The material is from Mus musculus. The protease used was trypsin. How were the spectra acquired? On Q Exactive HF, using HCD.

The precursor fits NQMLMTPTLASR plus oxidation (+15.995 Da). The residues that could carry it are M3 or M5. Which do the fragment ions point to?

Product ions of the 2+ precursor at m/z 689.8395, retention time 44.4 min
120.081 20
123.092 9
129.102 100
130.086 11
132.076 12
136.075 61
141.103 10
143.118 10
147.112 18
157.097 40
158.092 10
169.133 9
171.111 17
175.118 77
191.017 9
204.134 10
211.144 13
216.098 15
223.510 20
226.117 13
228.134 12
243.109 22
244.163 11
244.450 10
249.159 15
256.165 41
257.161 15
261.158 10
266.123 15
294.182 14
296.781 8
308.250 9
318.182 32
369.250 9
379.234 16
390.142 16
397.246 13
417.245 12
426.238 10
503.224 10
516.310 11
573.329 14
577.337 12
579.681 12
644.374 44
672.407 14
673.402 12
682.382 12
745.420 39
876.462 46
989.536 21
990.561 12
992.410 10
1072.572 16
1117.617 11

Result: site M3, NQM(ox)LMTPTLASR. Evidence: b3 at 390.142, y8 at 876.462 and y9 at 989.536. Fits M3. Does not fit M5.

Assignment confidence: 99%
Peak labels:
y1-17: 158.092
y1: 175.118
b2: 243.109
b3: 390.142
b4: 503.224
y6: 644.374
y7: 745.420
y8: 876.462
y9: 989.536